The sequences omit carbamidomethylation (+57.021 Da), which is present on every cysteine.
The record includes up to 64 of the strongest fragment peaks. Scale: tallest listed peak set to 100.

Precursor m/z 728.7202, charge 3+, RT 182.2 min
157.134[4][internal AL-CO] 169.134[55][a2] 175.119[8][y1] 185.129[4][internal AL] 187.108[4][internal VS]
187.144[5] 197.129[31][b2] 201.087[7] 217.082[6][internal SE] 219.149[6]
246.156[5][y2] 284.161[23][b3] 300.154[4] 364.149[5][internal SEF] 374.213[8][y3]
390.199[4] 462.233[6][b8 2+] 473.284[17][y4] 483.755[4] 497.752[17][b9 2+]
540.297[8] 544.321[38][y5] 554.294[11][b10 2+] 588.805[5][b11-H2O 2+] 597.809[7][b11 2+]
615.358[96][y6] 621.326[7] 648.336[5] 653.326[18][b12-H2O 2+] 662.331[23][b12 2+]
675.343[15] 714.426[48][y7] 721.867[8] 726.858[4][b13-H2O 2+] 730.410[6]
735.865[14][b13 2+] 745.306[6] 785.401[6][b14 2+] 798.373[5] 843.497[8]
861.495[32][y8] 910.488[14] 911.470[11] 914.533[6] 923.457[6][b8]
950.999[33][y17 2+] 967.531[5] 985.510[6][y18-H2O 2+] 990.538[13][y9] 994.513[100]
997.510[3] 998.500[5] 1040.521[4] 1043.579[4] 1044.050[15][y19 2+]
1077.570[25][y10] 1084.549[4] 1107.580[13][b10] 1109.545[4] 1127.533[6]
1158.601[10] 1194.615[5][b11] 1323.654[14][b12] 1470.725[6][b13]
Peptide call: PVSPEREQALSEFVAAVQAR (confidence 99%)
Formula: C95H154N28O31
Precursor mass error: +2.4 ppm
Bond coverage: 15 of 19
Neutral mass: 2183.139 Da
Specificity: one end was not made by the enzyme

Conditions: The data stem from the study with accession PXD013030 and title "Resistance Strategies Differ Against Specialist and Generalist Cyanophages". Sample details: organism: Synechococcus; treatment: cyanophage infection. Digestion of the proteins employed trypsin. Instrument and fragmentation method: Q Exactive, HCD.